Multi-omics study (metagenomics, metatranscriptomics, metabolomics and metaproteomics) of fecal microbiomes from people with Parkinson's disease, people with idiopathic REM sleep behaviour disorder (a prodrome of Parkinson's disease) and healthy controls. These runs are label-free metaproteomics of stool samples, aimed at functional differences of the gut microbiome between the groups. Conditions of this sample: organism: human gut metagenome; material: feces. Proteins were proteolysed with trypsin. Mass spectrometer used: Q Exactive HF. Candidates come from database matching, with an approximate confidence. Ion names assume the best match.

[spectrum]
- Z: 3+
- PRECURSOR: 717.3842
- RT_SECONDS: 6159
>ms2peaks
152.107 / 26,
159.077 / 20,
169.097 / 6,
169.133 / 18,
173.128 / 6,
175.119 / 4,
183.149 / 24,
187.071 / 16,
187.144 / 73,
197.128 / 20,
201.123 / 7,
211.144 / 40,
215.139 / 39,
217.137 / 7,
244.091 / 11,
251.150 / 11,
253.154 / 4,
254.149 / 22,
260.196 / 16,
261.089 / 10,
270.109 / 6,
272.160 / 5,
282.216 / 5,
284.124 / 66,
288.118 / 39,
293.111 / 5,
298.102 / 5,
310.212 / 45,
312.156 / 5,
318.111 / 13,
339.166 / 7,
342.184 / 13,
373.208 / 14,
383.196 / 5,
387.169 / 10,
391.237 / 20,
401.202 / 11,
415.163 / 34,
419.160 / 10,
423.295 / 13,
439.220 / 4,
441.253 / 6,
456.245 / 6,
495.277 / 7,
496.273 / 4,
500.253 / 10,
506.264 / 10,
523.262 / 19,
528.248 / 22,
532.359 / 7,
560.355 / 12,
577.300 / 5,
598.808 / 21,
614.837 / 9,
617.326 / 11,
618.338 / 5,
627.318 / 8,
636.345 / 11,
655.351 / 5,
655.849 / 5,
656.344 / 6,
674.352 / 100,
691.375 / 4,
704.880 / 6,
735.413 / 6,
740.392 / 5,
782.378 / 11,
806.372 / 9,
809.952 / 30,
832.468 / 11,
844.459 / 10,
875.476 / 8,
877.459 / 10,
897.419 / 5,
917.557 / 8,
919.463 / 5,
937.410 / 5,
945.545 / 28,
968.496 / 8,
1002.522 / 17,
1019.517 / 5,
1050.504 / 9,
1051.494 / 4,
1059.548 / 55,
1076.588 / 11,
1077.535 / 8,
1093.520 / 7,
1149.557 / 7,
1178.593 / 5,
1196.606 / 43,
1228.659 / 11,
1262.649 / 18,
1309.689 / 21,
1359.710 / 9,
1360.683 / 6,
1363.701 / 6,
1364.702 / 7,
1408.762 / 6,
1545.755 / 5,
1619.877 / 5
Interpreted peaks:
  260.20 y2
  391.24 y3
  506.26 y4
  577.30 y5
  674.35 y6
  844.46 y8
  1002.52 y10
  1059.55 y11
  1196.61 y12
  598.81 y12++
  1309.69 y13
  655.35 y13++
  1408.76 y14
  704.88 y14++
  809.95 y16++
  875.48 y17++
  968.50 y19++
  215.14 b2
  272.16 b3
  401.20 b4
  1363.70 b14
  656.34 y6-H2O
  1178.59 y12-H2O
  197.13 b2-H2O
  254.15 b3-H2O
  383.20 b4-H2O
  187.14 a2
  373.21 a4
  270.11 internal TGE-H2O
  284.12 internal PAD
  288.12 internal TGE
  310.21 internal PLV
  318.11 internal GEM
  342.18 internal MPL
  415.16 internal GEMP
  419.16 internal TGEM
  423.30 internal PLVL
  441.25 internal MPLV
  528.25 internal PADMI
  560.36 internal PLVLH
  655.85 y13++ 13C
  1364.70 b14 13C
Best match: LTGEMPLVLHGGTGIPADMIK
Estimated confidence: 99%
Backbone bonds with an ion: 16 of 20 | Measured neutral mass: 2149.131 Da | Residues whose order the peaks leave open: L1-T2, P6-L7, G12-T13, I20-K21